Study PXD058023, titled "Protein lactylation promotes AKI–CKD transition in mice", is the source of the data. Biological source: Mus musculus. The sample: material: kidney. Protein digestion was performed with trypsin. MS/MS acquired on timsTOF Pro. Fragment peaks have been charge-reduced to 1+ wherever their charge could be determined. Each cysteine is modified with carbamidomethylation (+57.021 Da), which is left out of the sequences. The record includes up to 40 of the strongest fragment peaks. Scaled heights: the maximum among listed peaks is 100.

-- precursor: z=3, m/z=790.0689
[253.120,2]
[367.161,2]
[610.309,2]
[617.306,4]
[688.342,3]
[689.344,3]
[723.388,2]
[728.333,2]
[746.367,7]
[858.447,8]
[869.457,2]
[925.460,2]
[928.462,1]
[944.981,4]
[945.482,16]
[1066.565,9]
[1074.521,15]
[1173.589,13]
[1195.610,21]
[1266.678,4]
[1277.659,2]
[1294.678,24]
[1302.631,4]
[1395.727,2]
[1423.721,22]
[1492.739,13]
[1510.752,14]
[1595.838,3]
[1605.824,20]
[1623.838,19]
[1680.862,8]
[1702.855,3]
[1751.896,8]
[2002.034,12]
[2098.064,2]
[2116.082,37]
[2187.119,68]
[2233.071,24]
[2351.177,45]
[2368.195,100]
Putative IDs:
#1 NRPGNALEK[hydroxyisobutyryl]EVESIGAHLNAY: 90%
PTMs: hydroxyisobutyrylation on K9; Monoisotopic mass: 2367.1819 Da; Mass error: +1.3 ppm; Share of listed intensity explained: 84%; Backbone bonds with an ion: 15 of 20; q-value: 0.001; Source protein: Cytochrome b-c1 complex subunit 1, mitochondrial (Uqcrc1, Q9CZ13); Residues: 103-123; Protein's organism: Mus musculus; Neutral mass: 2367.185 Da
Ion assignments: y2 = 253.120 | y3 = 367.161 | y5 = 617.306 | y6 = 688.342 | y8 = 858.447 | y9 = 945.482 | y10 = 1074.521 | y11 = 1173.589 | y12 = 1302.631 | y19 = 2098.064 | b6 = 610.309 | b7 = 723.388 | b9 = 1066.565 | b10 = 1195.610 | b11 = 1294.678 | b12 = 1423.721 | b13 = 1510.752 | b14 = 1623.838 | b15 = 1680.862 | b16 = 1751.896 | b17 2+ = 944.981 | b18 = 2002.034 | b19 = 2116.082 | b20 = 2187.119 | y7-NH3 = 728.333 | y9-NH3 = 928.462 | b11-NH3 = 1277.659 | b13-H2O = 1492.739 | b14-H2O = 1605.824 | a11 = 1266.678 | a12 = 1395.727 | a14 = 1595.838 | precursor = 2368.195